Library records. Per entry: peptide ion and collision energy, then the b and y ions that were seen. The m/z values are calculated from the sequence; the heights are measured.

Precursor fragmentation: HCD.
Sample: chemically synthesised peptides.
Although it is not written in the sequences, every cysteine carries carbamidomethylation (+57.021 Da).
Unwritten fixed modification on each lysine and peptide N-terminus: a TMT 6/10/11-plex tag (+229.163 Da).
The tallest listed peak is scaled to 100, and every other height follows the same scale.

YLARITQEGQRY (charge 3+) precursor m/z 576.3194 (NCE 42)
<pre>
182.08, 11 = y1
338.18, 8 = y2
367.23, 37 = b4++
393.23, 69 = b1
474.30, 7 = b6++
506.32, 100 = b2
523.26, 59 = y4
538.33, 27 = b7++
577.35, 74 = b3
602.85, 36 = b8++
631.36, 33 = b9++
652.30, 36 = y5
667.86, 23 = y11++
695.39, 36 = b10++
773.44, 4 = b11++
780.36, 34 = y6
881.41, 62 = y7
994.50, 33 = y8
</pre>

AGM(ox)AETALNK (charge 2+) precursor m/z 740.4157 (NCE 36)
<pre>
301.21, 65 = b1
358.23, 32 = b2
376.28, 75 = y1
490.32, 95 = y2
505.26, 19 = b3
603.40, 75 = y3
674.44, 95 = y4
705.34, 19 = b5
775.49, 99 = y5
806.39, 17 = b6
877.43, 22 = b7
904.53, 73 = y6
975.57, 100 = y7
990.51, 15 = b8
1104.56, 9 = b9
1179.62, 11 = y9
</pre>

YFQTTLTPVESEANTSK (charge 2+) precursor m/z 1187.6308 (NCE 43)
<pre>
376.28, 32 = y1
393.23, 100 = b1
463.31, 30 = y2
540.30, 50 = b2
564.36, 18 = y3
668.36, 44 = b3
678.40, 14 = y4
749.44, 13 = y5
769.41, 27 = b4
870.46, 27 = b5
878.48, 4 = y6
965.51, 13 = y7
983.54, 10 = b6
1084.59, 7 = b7
1094.55, 4 = y8
1193.62, 1 = y9
1290.67, 7 = y10
1391.72, 2 = y11
</pre>

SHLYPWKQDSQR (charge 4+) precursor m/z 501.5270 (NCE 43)
<pre>
175.12, 25 = y1
227.63, 10 = b2++
284.18, 3 = b3++
303.18, 2 = y2
317.20, 26 = b1
390.21, 27 = y3
454.26, 100 = b2
495.78, 11 = y6++
505.24, 3 = y4
567.35, 22 = b3
588.82, 11 = y7++
633.30, 4 = y5
637.35, 24 = y8++
718.88, 2 = y9++
730.41, 2 = b4
</pre>

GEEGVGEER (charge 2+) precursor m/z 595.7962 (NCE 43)
<pre>
175.12, 100 = y1
287.19, 14 = b1
304.16, 92 = y2
416.23, 30 = b2
433.20, 6 = y3
490.23, 13 = y4
545.28, 33 = b3
602.30, 71 = b4
646.32, 31 = y6
701.37, 24 = b5
758.39, 42 = b6
775.36, 11 = y7
887.43, 32 = b7
</pre>

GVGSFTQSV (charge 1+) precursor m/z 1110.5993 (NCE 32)
<pre>
118.09, 2 = y1
287.19, 51 = b1
333.18, 4 = y3
386.26, 87 = b2
434.22, 3 = y4
443.28, 53 = b3
530.31, 100 = b4
677.38, 86 = b5
725.35, 1 = y7
778.43, 72 = b6
824.41, 2 = y8
906.49, 68 = b7
993.52, 32 = b8
</pre>

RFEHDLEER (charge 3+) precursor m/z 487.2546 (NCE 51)
<pre>
175.12, 100 = y1
193.64, 24 = b1++
267.17, 2 = b2++
304.16, 54 = y2
331.69, 21 = b3++
386.27, 6 = b1
399.69, 1 = y6++
400.22, 9 = b4++
433.20, 9 = y3
457.74, 26 = b5++
533.34, 3 = b2
546.29, 24 = y4
643.32, 3 = b8++
661.32, 12 = y5
662.38, 4 = b3
798.37, 3 = y6
914.47, 1 = b5
</pre>

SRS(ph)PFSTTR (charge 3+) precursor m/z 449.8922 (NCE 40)
<pre>
175.12, 59 = y1
237.16, 100 = b2++
276.17, 11 = y2
306.16, 4 = y5++
317.20, 14 = b1
320.65, 37 = b3++
354.69, 5 = y6++
377.21, 19 = y3
442.72, 4 = b5++
464.25, 72 = y4
473.30, 3 = b2
611.31, 34 = y5
708.37, 80 = y6
</pre>